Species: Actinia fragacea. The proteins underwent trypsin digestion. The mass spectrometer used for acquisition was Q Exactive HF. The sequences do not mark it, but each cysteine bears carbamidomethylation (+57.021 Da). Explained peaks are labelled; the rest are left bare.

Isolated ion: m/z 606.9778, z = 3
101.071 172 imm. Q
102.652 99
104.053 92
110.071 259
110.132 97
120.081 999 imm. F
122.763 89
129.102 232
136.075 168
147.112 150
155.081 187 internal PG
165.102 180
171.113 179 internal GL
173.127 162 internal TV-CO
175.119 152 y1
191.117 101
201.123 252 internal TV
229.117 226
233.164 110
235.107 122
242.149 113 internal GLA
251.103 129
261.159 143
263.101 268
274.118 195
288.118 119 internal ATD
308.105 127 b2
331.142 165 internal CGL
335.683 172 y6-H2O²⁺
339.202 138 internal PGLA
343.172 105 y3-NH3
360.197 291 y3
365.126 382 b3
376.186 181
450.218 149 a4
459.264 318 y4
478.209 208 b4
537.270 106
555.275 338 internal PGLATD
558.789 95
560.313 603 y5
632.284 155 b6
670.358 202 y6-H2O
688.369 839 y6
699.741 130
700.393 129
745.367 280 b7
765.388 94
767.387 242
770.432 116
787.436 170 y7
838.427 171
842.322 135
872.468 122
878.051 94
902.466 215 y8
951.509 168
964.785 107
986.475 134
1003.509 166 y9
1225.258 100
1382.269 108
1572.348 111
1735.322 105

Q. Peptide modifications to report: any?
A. None to report.

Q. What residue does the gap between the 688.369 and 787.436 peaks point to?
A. The interval measures 99.067 and matches valine (V), residue mass 99.068.

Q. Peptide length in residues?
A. Its length is 17 residues.

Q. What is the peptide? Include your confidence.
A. FCGLPGLATDVQTVANR, probability 0.99

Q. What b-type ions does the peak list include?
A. b2, b3, b4, b6 and b7.

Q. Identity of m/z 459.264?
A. The signal at m/z 459.264 corresponds to y4, namely the last 4 residues (VANR), charge 1+.

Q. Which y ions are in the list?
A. y1, y3, y4, y5, y6, y7, y8 and y9.